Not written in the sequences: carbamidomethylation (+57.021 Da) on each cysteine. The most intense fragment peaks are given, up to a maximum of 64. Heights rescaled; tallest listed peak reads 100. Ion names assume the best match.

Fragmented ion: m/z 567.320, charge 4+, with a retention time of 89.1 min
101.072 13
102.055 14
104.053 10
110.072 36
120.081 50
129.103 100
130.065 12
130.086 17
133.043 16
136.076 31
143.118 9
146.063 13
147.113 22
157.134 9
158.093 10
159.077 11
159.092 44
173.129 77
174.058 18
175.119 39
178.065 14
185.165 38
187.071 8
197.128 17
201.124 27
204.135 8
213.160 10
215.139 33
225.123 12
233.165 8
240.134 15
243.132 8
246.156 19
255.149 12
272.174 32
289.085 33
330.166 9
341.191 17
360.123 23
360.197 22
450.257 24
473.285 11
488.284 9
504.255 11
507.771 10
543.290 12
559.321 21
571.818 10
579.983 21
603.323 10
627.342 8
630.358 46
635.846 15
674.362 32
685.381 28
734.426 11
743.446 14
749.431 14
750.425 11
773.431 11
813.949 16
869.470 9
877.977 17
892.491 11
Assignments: y1+ (175.12), y2+ (246.16), y5+ (543.29), y8++ (450.26), y9++ (507.77), y10++ (571.82), y11++ (635.85), y12++ (685.38), y13++ (749.43), y14++ (813.95), y15++ (877.98), b2+ (213.16), y1-NH3+ (158.09), y6-H2O++ (341.19), y15-NH3++ (869.47), a2+ (185.17), Imm-Q (101.07), Imm-E (102.06), Imm-W (159.09)
Call: IVWLQEKVQKDSLRPEAAR
Confidence: secure, 99%
Alternatives: n/a
Chemical formula: C101H168N30O29
Theoretical neutral mass: 2265.2593 Da
Intensity explained: 28%
From protein: Thimet oligopeptidase (THOP1, P52888)
Protein's organism: Homo sapiens
Residues whose order the peaks leave open: I1-V2, W3-L4, S12-R14, P15-A17

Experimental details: Organism: Homo sapiens. The study maps proteome changes in primary human peripheral blood mononuclear cells upon inflammatory stimulation and subsequent dexamethasone treatment. This dataset holds the cytoplasmic protein fraction of untreated control cells from three donors, each analysed as four subsamples with two runs each. Recorded for this sample: material: peripheral blood mononuclear cells; treatment: untreated control; extract: cytoplasmic proteins; method: LC-MS/MS, Q Exactive. Protease: trypsin. Fragment ions were generated by HCD.